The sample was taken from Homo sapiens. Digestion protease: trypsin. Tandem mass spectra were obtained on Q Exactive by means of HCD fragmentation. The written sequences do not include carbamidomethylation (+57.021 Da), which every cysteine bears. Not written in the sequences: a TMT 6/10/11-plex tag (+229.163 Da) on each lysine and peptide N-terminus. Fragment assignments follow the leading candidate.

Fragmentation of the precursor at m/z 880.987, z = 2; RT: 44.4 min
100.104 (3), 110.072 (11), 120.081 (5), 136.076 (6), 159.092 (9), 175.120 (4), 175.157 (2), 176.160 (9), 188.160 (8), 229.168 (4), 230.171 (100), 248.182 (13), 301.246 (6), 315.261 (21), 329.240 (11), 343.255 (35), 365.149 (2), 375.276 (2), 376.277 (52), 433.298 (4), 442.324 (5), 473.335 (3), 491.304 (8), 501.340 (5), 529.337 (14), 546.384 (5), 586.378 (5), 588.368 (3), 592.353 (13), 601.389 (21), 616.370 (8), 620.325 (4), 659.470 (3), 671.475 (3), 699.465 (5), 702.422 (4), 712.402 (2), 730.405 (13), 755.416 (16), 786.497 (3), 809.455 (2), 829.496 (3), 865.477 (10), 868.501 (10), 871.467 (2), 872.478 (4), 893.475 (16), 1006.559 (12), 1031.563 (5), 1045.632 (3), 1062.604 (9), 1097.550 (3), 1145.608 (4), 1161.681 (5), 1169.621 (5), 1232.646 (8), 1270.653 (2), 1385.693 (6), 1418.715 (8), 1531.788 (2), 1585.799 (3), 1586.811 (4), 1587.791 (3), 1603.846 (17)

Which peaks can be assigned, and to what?
376.277 y1+ +K
491.304 y2+ +D
592.353 y3+ +T
755.416 y4+ +Y
868.501 y5+ +L
1031.563 y6+ +Y
1145.608 y7+ +N
1232.646 y8+ +S
1418.715 y9+ +W
343.255 b1+ +L
529.337 b2+ +W
616.370 b3+ +S
730.405 b4+ +N
893.475 b5+ +Y
1006.559 b6+ +L
1169.621 b7+ +Y
1385.693 b9+ +TD
712.402 b4-H2O+
315.261 a1+
501.340 a2+
588.368 a3+
865.477 a5+
872.478 parent-NH3++
365.149 internal SNY
136.076 Imm-Y
159.092 Imm-W
230.171 cleaved tag

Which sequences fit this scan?
1. LWSNYLYTDK | 99%

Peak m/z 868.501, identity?
The peak at m/z 868.501 comes from y5+, that is, the last 5 residues (LYTDK), charge 1+.

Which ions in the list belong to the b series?
b1, b2, b3, b4, b5, b6, b7 and b9.

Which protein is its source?
Nebulin (NEB, P20929), residues 6821 to 6830.

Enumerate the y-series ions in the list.
y1, y2, y3, y4, y5, y6, y7, y8 and y9.